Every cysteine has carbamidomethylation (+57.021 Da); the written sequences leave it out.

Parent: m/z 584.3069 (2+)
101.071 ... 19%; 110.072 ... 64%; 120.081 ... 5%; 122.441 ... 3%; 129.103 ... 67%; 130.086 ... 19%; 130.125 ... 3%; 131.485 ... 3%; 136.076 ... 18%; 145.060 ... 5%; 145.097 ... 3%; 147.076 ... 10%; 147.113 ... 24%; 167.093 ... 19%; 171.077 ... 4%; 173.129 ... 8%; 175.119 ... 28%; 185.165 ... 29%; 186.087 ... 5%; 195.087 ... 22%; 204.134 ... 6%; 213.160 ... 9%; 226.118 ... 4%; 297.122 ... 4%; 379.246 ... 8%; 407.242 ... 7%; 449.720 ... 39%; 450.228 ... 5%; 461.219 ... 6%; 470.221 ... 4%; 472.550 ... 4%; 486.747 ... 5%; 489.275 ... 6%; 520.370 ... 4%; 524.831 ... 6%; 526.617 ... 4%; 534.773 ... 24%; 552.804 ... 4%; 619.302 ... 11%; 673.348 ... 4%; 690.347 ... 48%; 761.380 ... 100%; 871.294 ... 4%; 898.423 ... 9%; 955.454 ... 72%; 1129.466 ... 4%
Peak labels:
y1 +R	175.119
y5	619.302
y6 +A	690.347
y7 +A	761.380
y8 +H	898.423
y8 2+	449.720
y9 +G	955.454
y10 2+ +L	534.773
b2 +VL	213.160
b4 +GH	407.242
a2	185.165
a4	379.246
internal GH-CO	167.093
internal GH	195.087
imm(H)	110.072
ID: VLGHAASEVER
Conf.: 99%
Next best: none in contention
Modifications: none
Precursor error: -4.4 ppm
Share of listed intensity explained: 64%
Bonds covered: 7 of 10
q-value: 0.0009
Source protein: LMBR1-like membrane protein (Tb06.4M18.60, Q584V8)
Residues: 537-547
Protein's organism: Trypanosoma brucei
Residues the ladder does not order: S7-E10

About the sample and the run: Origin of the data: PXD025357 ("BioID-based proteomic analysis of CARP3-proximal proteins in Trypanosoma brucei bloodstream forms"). Sampled organism(s): Trypanosoma brucei. The sample: material: cells; time: bloodstream form. The protease here was trypsin. MS instrument: Q Exactive. Peaks come from MaxQuant's processed lists, in which most multiply charged fragments are given as 1+.